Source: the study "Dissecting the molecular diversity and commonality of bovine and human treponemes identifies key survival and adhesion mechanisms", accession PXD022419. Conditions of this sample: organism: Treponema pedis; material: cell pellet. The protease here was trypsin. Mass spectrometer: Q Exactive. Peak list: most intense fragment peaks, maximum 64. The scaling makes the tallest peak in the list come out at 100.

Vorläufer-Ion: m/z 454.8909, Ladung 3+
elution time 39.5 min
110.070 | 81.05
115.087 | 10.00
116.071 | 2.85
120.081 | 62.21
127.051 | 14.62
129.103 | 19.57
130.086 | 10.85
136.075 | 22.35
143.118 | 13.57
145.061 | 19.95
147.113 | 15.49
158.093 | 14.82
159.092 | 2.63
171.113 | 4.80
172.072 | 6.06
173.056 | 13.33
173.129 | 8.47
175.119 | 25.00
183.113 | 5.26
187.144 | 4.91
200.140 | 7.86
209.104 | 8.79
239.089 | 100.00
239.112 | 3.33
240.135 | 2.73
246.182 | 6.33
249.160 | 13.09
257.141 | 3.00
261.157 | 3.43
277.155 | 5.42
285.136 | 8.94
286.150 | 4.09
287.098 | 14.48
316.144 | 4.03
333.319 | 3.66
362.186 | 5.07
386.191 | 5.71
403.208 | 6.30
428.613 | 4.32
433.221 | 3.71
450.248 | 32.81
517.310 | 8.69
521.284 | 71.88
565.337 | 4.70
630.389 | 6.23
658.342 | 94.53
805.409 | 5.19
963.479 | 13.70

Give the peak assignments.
{"y1": 175.12, "y4": 450.25, "y5": 521.28, "y6": 658.34, "y7": 805.41, "y7++": 403.21, "y9": 963.48, "b2": 173.06, "b3": 287.10, "y1-NH3": 158.09, "y3-NH3": 362.19, "y4-NH3": 433.22, "a2": 145.06, "int(LG-CO)": 143.12, "int(LG)": 171.11, "int(GN)": 172.07, "int(HA)": 209.10, "int(FH-CO)": 257.14, "int(FH)": 285.14, "H immonium": 110.07, "F immonium": 120.08}

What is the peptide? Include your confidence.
{"DGNLGTFHAAGFR": "99%"}

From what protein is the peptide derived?
Acyltransferase (TPE_1689, S6A478, Treponema pedis), residues 163 to 175.

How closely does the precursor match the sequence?
The calculated value is m/z 454.8898, and the resulting error is +2.4 ppm.

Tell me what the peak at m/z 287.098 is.
The signal at m/z 287.098 is annotated b3: the first 3 residues (DGN), charge 1+.

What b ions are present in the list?
b2 and b3.